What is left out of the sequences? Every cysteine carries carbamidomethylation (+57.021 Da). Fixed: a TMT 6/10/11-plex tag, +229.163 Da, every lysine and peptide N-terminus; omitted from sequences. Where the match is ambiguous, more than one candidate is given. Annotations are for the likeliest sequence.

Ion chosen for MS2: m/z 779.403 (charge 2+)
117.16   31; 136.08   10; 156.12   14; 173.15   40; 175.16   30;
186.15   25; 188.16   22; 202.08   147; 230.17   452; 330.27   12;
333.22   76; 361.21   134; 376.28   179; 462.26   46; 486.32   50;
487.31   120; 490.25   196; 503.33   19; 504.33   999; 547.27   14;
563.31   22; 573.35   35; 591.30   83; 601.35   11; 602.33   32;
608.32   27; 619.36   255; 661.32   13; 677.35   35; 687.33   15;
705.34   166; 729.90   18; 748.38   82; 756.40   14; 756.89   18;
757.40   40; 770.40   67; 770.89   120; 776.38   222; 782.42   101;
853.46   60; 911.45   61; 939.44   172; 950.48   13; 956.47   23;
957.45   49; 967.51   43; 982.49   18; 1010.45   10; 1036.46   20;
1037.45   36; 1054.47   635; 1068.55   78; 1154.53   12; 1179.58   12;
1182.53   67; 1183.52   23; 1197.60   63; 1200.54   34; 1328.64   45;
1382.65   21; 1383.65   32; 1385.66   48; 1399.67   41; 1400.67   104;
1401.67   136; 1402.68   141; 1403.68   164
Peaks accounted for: 136.08 -> Y immonium, 230.17 -> whole tag, 333.22 -> a1, 361.21 -> b1, 376.28 -> y1, 462.26 -> a2, 486.32 -> y2-H2O, 487.31 -> y2-NH3, 490.25 -> b2, 504.33 -> y2, 563.31 -> a3, 591.30 -> b3, 601.35 -> y3-H2O, 602.33 -> y3-NH3, 619.36 -> y3, 677.35 -> a4, 687.33 -> b4-H2O, 705.34 -> b4, 748.38 -> a5, 770.40 -> parent-H2O++, 770.89 -> parent-NH3++, 776.38 -> b5, 782.42 -> y4, 853.46 -> y5, 911.45 -> a6, 939.44 -> b6, 950.48 -> y6-NH3, 967.51 -> y6, 1036.46 -> b7-H2O, 1037.45 -> b7-NH3, 1054.47 -> b7, 1068.55 -> y7, 1154.53 -> a8, 1179.58 -> y8-H2O, 1182.53 -> b8, 1197.60 -> y8
Candidate: METNAYN(deam)QK
P(correct): 0.99
Chemical formula: C61[13C]8H110N14[15N]2O22S | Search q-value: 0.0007 | Observed mass: 1556.791 Da

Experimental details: The analysed material came from Chryseobacterium sp. P567. Conditions of this sample: strain: WX1; material: cells; time: 24 h; medium: doxycycline degradation medium. The proteins were cleaved with trypsin. MS2 spectra: HCD, acquired on Orbitrap Exploris 480.